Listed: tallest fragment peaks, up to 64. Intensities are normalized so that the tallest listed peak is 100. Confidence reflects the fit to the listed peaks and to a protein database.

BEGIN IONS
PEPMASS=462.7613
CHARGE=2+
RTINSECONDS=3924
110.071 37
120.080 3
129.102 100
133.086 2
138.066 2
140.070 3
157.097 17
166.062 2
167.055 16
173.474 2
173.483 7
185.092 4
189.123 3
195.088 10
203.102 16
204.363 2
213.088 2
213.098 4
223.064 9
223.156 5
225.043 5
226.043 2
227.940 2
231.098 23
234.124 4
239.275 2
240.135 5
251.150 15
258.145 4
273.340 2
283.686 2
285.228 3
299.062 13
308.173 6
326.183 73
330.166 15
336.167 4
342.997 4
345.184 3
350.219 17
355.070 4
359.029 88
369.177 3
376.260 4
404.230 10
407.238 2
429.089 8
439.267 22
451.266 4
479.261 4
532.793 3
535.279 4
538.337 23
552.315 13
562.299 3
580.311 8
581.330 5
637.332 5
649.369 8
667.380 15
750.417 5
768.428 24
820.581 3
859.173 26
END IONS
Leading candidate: GVTEVLHGL, 0.99
Modifications: none | Chemical formula: C41H69N11O13 | Bonds covered: 6 of 8 | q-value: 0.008 | Taxon: Homo sapiens | Neutral mass: 923.508 Da
Assigned peaks: a2+ at 129.102, y3+ at 326.183, imm. H at 110.071, y7+ at 768.428, internal TE at 231.098, y5+ at 538.337, y4+ at 439.267, b2+ at 157.097, internal VLH at 350.219, internal TE-CO at 203.102, internal VTE at 330.166, internal LH at 251.150, y6+ at 667.380, internal HG at 195.088, y6-H2O+ at 649.369, y3-H2O+ at 308.173, b3-H2O+ at 240.135, b6-H2O+ at 581.330, y7-H2O+ at 750.417, internal LH-CO at 223.156, b3+ at 258.145, internal EVLH at 479.261, y2+ at 189.123, b4-H2O+ at 369.177, internal VLHG at 407.238, internal TE-H2O at 213.088

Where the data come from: Sample organism: Homo sapiens. Sample conditions: run type: fraction series; strain: SK-N-MC expressing HLA-A*02:01; material: cells; health: Ewing sarcoma; treatment: untreated; extract: HLA class I peptides (bb7.2 immunoprecipitation); fraction: 2. Protease treatment was omitted before the peptides were measured. Spectra from Orbitrap Fusion.